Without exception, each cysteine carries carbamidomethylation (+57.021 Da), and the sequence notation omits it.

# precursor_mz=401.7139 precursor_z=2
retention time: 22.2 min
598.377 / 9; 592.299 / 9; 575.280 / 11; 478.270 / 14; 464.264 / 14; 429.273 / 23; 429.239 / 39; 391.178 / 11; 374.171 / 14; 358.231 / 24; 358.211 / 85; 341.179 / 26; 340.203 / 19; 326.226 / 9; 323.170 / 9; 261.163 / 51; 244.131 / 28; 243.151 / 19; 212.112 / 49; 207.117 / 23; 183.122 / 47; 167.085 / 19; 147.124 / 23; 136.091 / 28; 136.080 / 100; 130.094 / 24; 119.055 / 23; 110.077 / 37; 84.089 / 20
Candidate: [Gln->pyro-Glu]-QVYAPNK - fairly high, 95%
Formula: C37H55N9O11 | Theoretical neutral mass: 801.4021 Da | Error: +13.9 ppm | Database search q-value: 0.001 | Observed mass: 801.413 Da
Peaks accounted for:
598.377 / 9 (unassigned); 592.299 / 9 (y5+); 575.280 / 11 (y5-NH3+); 478.270 / 14 (unassigned); 464.264 / 14 (unassigned); 429.273 / 23 (unassigned); 429.239 / 39 (y4+); 391.178 / 11 (unassigned); 374.171 / 14 (b3+); 358.231 / 24 (unassigned); 358.211 / 85 (y3+); 341.179 / 26 (y3-NH3+); 340.203 / 19 (unassigned); 326.226 / 9 (unassigned); 323.170 / 9 (unassigned); 261.163 / 51 (unassigned); 244.131 / 28 (y2-NH3+); 243.151 / 19 (unassigned); 212.112 / 49 (unassigned); 207.117 / 23 (unassigned); 183.122 / 47 (unassigned); 167.085 / 19 (unassigned); 147.124 / 23 (unassigned); 136.091 / 28 (unassigned); 136.080 / 100 (unassigned); 130.094 / 24 (unassigned); 119.055 / 23 (unassigned); 110.077 / 37 (unassigned); 84.089 / 20 (unassigned)

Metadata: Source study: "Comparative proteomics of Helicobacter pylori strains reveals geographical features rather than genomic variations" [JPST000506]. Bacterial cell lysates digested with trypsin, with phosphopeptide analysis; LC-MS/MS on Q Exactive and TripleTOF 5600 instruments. Sample details: organism: Helicobacter pylori. The proteins were cleaved with trypsin.